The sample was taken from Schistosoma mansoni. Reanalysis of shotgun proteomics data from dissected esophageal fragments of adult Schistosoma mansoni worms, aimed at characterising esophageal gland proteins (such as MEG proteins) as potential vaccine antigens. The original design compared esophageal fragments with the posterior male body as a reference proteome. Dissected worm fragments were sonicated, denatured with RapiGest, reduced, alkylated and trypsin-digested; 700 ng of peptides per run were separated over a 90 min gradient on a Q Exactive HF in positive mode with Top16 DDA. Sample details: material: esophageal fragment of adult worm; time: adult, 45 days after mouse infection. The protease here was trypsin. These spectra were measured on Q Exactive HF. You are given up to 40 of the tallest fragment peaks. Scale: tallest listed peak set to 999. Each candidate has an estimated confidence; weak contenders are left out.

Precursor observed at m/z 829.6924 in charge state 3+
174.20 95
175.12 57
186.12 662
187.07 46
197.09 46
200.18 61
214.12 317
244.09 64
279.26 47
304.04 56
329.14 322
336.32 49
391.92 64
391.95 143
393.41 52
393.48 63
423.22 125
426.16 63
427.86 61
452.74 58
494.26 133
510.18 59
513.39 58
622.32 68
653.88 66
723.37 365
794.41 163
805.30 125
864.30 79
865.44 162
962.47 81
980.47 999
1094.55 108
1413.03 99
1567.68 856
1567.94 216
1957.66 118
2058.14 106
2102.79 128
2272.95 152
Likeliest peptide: NVDMSEEM(ox)QQDAIDAATQAFEK, 85% / NVDM(ox)SEEMQQDAIDAATQAFEK, 5%
The peaks do not settle the modification site.
Share of listed intensity explained: 55%
Organism: Schistosoma mansoni
Assignments (first sequence):
- 423.22: y3
- 494.26: y4
- 622.32: y5
- 723.37: y6
- 794.41: y7
- 865.44: y8
- 980.47: y9
- 214.12: b2
- 329.14: b3
- 805.30: b7
- 197.09: b2-NH3
- 186.12: a2
- 187.07: internal DA
- 244.09: internal QD